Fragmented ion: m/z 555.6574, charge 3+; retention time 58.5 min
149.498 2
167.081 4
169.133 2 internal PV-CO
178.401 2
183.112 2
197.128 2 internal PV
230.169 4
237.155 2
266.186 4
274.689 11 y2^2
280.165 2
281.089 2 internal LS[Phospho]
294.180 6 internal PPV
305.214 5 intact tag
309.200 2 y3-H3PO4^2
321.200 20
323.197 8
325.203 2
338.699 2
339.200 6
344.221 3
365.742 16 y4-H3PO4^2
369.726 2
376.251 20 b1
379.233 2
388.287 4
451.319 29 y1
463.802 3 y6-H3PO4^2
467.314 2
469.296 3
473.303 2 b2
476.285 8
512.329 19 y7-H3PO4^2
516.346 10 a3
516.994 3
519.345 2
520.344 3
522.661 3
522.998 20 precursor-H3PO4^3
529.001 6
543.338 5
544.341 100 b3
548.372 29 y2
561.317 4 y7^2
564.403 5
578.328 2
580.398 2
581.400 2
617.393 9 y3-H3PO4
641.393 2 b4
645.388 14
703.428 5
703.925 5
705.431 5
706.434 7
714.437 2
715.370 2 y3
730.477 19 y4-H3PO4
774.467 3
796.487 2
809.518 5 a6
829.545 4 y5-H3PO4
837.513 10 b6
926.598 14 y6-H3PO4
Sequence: [TMTpro]-APAPPVLS[Phospho]PK[TMTpro] (prob. 99%)
Monoisotopic mass: 1663.9559 Da
Bond coverage: 8 of 9
Protein match: EH domain-binding protein 1 (EHBP1, Q8NDI1)
Precursor neutral mass: 1663.950 Da
Residues whose order the peaks leave open: P5-V6

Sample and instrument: The sample analysed here came from Homo sapiens. Sample details: extract: phosphopeptide enrichment (Fe-NTA). The enzyme used for digestion was trypsin. The spectra come from Orbitrap Fusion Lumos, and fragmentation was by HCD.